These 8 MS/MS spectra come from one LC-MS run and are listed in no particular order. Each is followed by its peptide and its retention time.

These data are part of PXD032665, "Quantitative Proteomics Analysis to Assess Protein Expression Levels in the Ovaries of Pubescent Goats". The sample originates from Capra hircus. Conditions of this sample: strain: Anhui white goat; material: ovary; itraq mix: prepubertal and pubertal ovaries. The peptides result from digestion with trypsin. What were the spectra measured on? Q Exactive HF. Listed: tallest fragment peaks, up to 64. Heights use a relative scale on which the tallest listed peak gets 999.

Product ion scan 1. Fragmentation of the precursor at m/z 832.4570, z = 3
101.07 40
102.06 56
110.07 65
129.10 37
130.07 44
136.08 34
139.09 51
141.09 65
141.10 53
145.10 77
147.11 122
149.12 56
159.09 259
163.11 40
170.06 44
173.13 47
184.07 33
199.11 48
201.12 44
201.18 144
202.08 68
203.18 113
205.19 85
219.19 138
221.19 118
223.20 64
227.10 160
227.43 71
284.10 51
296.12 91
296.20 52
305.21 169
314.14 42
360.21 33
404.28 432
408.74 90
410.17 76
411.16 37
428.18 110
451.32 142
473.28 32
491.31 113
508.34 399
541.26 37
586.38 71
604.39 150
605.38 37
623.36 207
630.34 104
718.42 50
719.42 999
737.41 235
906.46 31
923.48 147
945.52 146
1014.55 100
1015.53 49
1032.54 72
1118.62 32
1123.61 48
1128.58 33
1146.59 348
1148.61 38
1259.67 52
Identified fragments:
- 451.32: y1
- 508.34: y2
- 623.36: y3
- 737.41: y4
- 923.48: y5
- 1123.61: y7
- 404.28: b1
- 491.31: b2
- 604.39: b3
- 719.42: b4
- 945.52: b6
- 1032.54: b7
- 1146.59: b8
- 1259.67: b9
- 906.46: y5-NH3
- 586.38: b3-H2O
- 1014.55: b7-H2O
- 1128.58: b8-H2O
- 173.13: internal SI-CO
- 184.07: internal SN-H2O
- 199.11: internal PE-CO
- 201.12: internal SI
- 202.08: internal SN
- 227.10: internal PE
- 296.12: internal PES-H2O
- 314.14: internal PES
- 428.18: internal PESN
- 541.26: internal PESNI
- 102.06: immonium E
- 159.09: immonium W
Top candidate: [+304.2054]-VSIDPESNIISIWNN[+0.9840]GK[+304.2054]
Reliability: 0.99
Elution time: 55.2 minutes

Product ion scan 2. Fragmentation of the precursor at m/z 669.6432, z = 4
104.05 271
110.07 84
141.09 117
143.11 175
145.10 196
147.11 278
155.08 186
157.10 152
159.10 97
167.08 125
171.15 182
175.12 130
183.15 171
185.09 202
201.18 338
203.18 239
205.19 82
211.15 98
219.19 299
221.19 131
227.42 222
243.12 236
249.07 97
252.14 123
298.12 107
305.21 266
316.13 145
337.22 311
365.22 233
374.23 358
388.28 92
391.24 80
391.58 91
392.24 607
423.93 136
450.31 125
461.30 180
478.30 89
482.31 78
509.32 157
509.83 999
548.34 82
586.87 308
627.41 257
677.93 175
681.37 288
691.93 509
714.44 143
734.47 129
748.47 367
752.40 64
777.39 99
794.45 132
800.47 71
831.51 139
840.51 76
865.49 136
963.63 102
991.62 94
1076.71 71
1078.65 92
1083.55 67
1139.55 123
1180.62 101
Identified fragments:
- 249.07: y2
- 681.37: y3
- 794.45: y4
- 865.49: y5
- 1180.62: y8
- 392.24: b1
- 509.83: b4^2+
- 586.87: b6^2+
- 691.93: b8^2+
- 748.47: b9^2+
- 840.51: b11^2+
- 831.51: b11-H2O^2+
- 461.30: a2
- 252.14: internal PGP
- 298.12: internal PSM-H2O
- 316.13: internal PSM
- 365.22: internal PGPL
- 478.30: internal PGPLL
- 627.41: internal PPK[+304.2054]
- 104.05: immonium M
- 305.21: cleaved tag
Top candidate: [+304.2054]-SPPK[+304.2054]PGPLLPSMALK[+304.2054]DD
Reliability: 0.99
Elution time: 44.4 minutes

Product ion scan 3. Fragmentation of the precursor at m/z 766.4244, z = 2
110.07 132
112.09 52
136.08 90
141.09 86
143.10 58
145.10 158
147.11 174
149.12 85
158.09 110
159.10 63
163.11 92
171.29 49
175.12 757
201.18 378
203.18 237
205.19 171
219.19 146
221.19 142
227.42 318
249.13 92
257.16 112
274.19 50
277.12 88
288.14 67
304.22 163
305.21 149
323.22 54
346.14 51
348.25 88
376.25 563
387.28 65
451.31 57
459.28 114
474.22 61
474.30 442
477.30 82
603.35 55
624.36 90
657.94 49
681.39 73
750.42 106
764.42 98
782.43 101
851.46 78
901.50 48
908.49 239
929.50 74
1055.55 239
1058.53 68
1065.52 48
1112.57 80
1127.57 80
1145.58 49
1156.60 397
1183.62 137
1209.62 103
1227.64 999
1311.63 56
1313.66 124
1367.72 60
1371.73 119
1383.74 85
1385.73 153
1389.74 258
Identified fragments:
- 175.12: y1
- 274.19: y2
- 387.28: y3
- 474.30: y4
- 603.35: y5
- 750.42: y6
- 851.46: y7
- 908.49: y8
- 1055.55: y9
- 1156.60: y10
- 376.25: b1
- 477.30: b2
- 624.36: b3
- 681.39: b4
- 782.43: b5
- 929.50: b6
- 1058.53: b7
- 1145.58: b8
- 158.09: y1-NH3
- 257.16: y2-NH3
- 459.28: b2-H2O
- 764.42: b5-H2O
- 1127.57: b8-H2O
- 348.25: a1
- 901.50: a6
- 277.12: internal FE
- 112.09: immonium R-NH3
- 305.21: cleaved tag
Top candidate: [+304.2054]-ATFGTFESLVR
Reliability: 0.99
Elution time: 50.7 minutes

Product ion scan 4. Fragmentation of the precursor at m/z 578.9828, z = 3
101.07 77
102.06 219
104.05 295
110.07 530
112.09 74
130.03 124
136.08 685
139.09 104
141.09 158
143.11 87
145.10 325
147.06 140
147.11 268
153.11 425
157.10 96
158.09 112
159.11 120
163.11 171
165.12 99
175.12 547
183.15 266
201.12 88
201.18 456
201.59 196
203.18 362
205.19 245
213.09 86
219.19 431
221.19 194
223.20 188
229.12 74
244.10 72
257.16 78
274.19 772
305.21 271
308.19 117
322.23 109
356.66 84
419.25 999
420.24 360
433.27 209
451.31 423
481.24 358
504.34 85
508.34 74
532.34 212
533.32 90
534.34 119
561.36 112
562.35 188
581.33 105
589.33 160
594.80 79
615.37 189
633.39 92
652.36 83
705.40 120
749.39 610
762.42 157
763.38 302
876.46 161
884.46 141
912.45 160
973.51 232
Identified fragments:
- 175.12: y1
- 274.19: y2
- 589.33: y5
- 763.38: y6
- 876.46: y7
- 973.51: y8
- 419.25: b1
- 532.34: b2
- 633.39: b3
- 762.42: b4
- 158.09: y1-NH3
- 257.16: y2-NH3
- 615.37: b3-H2O
- 504.34: a2
- 102.06: immonium E
- 112.09: immonium R-NH3
- 305.21: cleaved tag
Top candidate: [+304.2054]-NITEPLC[+71.0371]SLDVR
Reliability: 0.90
Elution time: 45.5 minutes

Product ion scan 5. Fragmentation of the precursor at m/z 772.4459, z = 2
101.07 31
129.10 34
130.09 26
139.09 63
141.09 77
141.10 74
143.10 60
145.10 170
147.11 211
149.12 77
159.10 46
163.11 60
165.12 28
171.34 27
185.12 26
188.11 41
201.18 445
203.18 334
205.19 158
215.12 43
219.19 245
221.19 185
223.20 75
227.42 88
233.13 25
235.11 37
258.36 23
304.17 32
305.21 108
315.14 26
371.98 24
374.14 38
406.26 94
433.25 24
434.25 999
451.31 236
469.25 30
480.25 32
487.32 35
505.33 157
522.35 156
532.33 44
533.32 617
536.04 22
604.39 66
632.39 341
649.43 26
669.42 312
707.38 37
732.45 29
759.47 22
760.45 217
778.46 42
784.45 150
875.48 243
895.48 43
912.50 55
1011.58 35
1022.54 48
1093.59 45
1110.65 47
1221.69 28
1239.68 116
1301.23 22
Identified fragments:
- 451.31: y1
- 522.35: y2
- 669.42: y3
- 784.45: y4
- 912.50: y5
- 1011.58: y6
- 1110.65: y7
- 434.25: b1
- 533.32: b2
- 632.39: b3
- 760.45: b4
- 875.48: b5
- 1022.54: b6
- 1093.59: b7
- 895.48: y5-NH3
- 406.26: a1
- 505.33: a2
- 604.39: a3
- 732.45: a4
- 101.07: immonium Q
- 305.21: cleaved tag
Top candidate: [+304.2054]-EVVQN[+0.9840]FAK[+304.2054]
Reliability: 0.99
Elution time: 34.3 minutes

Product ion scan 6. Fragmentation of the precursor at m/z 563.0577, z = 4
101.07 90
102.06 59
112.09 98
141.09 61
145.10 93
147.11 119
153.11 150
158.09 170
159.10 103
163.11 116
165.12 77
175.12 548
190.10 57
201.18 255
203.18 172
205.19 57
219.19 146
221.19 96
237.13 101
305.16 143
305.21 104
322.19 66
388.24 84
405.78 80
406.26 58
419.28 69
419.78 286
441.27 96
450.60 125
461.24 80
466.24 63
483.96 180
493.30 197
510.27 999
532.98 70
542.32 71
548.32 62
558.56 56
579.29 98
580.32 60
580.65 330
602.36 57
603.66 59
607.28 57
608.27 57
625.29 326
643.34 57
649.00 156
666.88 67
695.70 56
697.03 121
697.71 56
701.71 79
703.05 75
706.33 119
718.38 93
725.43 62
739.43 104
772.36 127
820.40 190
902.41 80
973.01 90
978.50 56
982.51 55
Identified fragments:
- 175.12: y1
- 322.19: y2
- 510.27: y4
- 625.29: y5
- 772.36: y6
- 706.33: y11^2+
- 406.26: b1
- 419.78: b2^2+
- 450.60: b6^3+
- 739.43: b7^2+
- 493.30: b7^3+
- 542.32: b8^3+
- 580.65: b9^3+
- 643.34: b11^3+
- 158.09: y1-NH3
- 305.16: y2-NH3
- 607.28: y5-H2O
- 608.27: y5-NH3
- 602.36: b5-NH3^2+
- 666.88: b6-NH3^2+
- 558.56: precursor-H2O^4+
- 101.07: immonium Q
- 102.06: immonium E
- 112.09: immonium R-NH3
Top candidate: [+304.2054]-TK[+304.2054]PREEQFN[+0.9840]STFR
Reliability: 0.99
Elution time: 28.3 minutes

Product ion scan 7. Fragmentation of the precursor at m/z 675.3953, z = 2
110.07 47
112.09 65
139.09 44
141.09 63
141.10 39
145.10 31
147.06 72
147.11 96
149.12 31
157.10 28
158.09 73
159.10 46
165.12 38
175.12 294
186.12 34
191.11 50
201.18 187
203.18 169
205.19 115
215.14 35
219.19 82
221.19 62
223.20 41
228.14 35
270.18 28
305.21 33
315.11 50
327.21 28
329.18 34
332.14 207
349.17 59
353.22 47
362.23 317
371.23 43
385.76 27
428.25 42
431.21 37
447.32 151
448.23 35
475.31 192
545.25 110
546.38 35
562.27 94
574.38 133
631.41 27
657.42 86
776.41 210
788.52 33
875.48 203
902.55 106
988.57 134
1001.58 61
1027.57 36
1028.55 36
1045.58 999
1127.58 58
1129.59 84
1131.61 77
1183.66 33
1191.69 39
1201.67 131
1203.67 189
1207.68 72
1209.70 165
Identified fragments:
- 175.12: y1
- 349.17: y2
- 448.23: y3
- 562.27: y4
- 776.41: y6
- 875.48: y7
- 988.57: y8
- 362.23: b1
- 475.31: b2
- 574.38: b3
- 788.52: b5
- 902.55: b6
- 158.09: y1-NH3
- 332.14: y2-NH3
- 431.21: y3-NH3
- 545.25: y4-NH3
- 657.42: b4-H2O
- 447.32: a2
- 546.38: a3
- 215.14: internal TI
- 228.14: internal IN
- 428.25: internal VTIN
- 112.09: immonium R-NH3
Top candidate: [+304.2054]-GLVTINVC[+71.0371]R
Reliability: 0.90
Elution time: 39.5 minutes

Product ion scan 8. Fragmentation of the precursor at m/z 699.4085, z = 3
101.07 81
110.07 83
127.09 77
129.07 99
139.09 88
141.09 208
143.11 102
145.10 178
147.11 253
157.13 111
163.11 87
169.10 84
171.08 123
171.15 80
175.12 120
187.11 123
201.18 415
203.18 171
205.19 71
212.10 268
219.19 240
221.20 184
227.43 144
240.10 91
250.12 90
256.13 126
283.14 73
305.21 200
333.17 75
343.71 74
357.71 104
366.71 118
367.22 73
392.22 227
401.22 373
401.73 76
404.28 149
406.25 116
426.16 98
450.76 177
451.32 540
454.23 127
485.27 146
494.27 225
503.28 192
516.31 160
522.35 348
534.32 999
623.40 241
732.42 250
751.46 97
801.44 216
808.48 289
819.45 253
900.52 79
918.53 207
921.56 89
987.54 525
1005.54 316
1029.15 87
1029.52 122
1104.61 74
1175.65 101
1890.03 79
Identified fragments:
- 451.32: y1
- 522.35: y2
- 623.40: y3
- 751.46: y4
- 808.48: y5
- 921.56: y6
- 406.25: b1
- 534.32: b2
- 732.42: b4
- 819.45: b5
- 1005.54: b7
- 1104.61: b8
- 1175.65: b9
- 516.31: b2-H2O
- 801.44: b5-H2O
- 987.54: b7-H2O
- 169.10: internal SV-H2O
- 187.11: internal SV
- 101.07: immonium Q
- 305.21: cleaved tag
Top candidate: [+304.2054]-TQPTSVSVALGQTAK[+304.2054]
Reliability: 0.99
Elution time: 36.7 minutes